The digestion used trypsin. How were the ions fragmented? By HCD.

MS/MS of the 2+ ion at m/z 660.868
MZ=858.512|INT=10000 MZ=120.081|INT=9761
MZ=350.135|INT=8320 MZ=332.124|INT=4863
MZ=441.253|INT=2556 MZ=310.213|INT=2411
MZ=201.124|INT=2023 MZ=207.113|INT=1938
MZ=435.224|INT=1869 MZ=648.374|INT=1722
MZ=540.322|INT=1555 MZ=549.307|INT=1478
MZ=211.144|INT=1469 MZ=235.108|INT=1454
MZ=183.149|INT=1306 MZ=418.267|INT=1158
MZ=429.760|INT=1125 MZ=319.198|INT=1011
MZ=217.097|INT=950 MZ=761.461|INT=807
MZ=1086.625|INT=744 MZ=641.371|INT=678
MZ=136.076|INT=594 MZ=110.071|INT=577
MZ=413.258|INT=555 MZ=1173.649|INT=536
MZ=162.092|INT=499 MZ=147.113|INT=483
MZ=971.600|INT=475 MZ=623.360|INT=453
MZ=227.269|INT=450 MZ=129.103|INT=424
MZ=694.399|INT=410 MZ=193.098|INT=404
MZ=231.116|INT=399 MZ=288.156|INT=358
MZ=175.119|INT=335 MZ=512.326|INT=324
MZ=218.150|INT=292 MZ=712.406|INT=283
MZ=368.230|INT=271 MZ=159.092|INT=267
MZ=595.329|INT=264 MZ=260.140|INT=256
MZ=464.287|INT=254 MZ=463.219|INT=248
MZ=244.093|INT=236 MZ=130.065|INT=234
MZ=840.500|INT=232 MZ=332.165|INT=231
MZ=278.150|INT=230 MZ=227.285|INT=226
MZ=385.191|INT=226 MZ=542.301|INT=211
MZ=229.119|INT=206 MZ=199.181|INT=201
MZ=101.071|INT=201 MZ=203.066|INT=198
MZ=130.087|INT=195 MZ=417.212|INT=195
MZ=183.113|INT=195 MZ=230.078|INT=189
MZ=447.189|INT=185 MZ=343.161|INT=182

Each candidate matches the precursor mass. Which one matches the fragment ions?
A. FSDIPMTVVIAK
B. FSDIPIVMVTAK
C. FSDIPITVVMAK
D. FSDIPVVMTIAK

Candidate B: FSDIPIVMVTAK.

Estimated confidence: 99%
Identified fragments: y8 = 858.512, Imm-F = 120.081, b3 = 350.135, b3-H2O = 332.124, int(PIVM) = 441.253, int(PIV) = 310.213, y2-NH3 = 201.124, a2 = 207.113, a4 = 435.224, y6 = 648.374, int(PIVMV) = 540.322, y5 = 549.307, int(IP) = 211.144, b2 = 235.108, int(IP-CO) = 183.149, y4 = 418.267, y8^2 = 429.760, y3 = 319.198, b2-H2O = 217.097, y7 = 761.461, y10 = 1086.625, int(PIVMVT) = 641.371, y11 = 1173.649, y1 = 147.113, y9 = 971.600, y1-H2O = 129.103, int(VM) = 231.116, y2 = 218.150, b4 = 463.219, y8-H2O = 840.500, int(MVT) = 332.165, int(DI) = 229.119, int(SD) = 203.066, y1-NH3 = 130.087